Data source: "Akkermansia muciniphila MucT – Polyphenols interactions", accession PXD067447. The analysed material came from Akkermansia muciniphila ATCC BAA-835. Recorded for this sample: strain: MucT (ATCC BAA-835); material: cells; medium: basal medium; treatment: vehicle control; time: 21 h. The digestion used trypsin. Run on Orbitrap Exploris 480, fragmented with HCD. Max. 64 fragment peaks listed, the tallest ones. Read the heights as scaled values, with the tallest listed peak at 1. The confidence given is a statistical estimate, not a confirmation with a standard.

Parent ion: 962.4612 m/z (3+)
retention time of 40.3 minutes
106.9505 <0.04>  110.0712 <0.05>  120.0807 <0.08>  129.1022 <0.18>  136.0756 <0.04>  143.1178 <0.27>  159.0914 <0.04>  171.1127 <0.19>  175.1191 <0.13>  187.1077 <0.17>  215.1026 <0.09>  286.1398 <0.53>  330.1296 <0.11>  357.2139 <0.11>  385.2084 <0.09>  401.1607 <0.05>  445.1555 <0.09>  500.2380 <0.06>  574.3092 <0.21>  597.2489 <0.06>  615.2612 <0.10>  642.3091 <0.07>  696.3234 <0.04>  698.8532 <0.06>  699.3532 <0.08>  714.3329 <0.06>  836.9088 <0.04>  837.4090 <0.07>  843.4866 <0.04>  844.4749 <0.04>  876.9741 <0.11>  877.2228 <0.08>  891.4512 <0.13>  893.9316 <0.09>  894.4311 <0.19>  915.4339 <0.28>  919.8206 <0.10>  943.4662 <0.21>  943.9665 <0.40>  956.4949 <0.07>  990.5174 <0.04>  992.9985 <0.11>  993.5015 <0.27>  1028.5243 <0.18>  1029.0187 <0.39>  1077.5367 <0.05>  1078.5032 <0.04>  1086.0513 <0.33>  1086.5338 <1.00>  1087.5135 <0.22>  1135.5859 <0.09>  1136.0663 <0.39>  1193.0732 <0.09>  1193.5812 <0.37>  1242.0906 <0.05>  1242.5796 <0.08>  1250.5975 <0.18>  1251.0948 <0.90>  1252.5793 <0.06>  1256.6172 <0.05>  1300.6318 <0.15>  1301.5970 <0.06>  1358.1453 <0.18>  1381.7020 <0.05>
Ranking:
1. GLDVDDVDAVVN[Deamidated]FELPRDPEDYVHR (80%)
2. something else (20%)
Fragment ions: imm(H) (110.0712); imm(F) (120.0807); imm(Y) (136.0756); a2 (143.1178); b2 (171.1127); y1 (175.1191); internal DV-CO (187.1077); internal DV (215.1026); b3 (286.1398); internal DVD (330.1296); a4 (357.2139); b4 (385.2084); internal DVDD (445.1555); b5 (500.2380); y4 (574.3092); b6-H2O (597.2489); b6 (615.2612); y10++ (642.3091); b7-H2O (696.3234); y11++ (698.8532); y11++ isotope (699.3532); b7 (714.3329); y13++ (836.9088); y13++ isotope (837.4090); y14++ (894.4311); y7 (915.4339); y15++ (943.9665); y16++ (993.5015); y17++ (1029.0187); y18-H2O++ (1077.5367); y18++ (1086.5338); y19++ (1136.0663); y20++ (1193.5812); y21-H2O++ (1242.0906); y21-NH3++ (1242.5796); y21++ (1251.0948); y22++ (1300.6318); y23++ (1358.1453)